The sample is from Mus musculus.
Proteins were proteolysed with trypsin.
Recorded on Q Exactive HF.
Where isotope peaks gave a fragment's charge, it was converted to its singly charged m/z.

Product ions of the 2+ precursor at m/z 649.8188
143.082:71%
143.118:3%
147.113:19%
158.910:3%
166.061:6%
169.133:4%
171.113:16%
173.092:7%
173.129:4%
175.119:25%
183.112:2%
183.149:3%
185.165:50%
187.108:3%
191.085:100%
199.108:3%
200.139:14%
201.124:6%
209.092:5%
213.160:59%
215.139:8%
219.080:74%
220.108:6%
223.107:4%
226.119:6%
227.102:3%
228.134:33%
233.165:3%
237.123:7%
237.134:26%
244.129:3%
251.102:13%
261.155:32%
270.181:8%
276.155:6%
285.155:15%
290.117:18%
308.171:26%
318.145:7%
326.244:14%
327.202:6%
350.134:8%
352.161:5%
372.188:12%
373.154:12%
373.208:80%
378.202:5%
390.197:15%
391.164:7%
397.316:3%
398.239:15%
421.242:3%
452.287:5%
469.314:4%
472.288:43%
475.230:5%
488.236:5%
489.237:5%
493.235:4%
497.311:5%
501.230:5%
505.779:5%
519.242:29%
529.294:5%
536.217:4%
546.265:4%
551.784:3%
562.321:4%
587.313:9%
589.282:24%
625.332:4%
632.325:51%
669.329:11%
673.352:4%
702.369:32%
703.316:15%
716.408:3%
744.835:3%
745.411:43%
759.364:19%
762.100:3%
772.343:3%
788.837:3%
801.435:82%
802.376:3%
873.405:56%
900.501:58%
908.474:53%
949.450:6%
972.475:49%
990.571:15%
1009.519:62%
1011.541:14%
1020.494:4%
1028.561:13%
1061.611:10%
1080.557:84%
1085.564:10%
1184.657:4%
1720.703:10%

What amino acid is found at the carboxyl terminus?
K, lysine.

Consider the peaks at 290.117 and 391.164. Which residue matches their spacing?
For a gap of 101.047, the match is threonine (T), with residue mass 101.048.

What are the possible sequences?
SMATYLLEENK - 0.99

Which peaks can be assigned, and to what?
y1 147.113
y2 261.155
y3 390.197
y4 519.242
y5 632.325
y6 745.411
y6^2 373.208
y7 908.474
y8 1009.519
y9 1080.557
b2 219.080
b3 290.117
b4 391.164
y2-NH3 244.129
y3-H2O 372.188
y4-H2O 501.230
b4-H2O 373.154
b5-H2O 536.217
a2 191.085
internal-TYL 378.202

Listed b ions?
b2, b3 and b4.

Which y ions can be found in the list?
y1, y2, y3, y4, y5, y6, y7, y8 and y9.